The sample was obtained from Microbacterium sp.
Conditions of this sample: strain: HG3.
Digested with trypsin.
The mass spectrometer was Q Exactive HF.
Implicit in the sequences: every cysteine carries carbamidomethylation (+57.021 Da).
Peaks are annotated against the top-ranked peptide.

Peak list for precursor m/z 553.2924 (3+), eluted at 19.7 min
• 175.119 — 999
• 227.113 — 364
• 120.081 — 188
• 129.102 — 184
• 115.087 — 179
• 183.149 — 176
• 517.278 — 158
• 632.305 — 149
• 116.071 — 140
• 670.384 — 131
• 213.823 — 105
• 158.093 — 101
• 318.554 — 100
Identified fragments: 158.09 (y1-NH3); 175.12 (y1); 227.11 (b2-NH3); 517.28 (y5); 632.31 (y6); 670.38 (b6)
Candidate peptides: {"SRLELAAERDAAAER": "probable"}
Chemical formula: C67H116N24O25 | Protein match: Chromosome partition protein Smc (smc, A0A147F757) | Residues: 644-658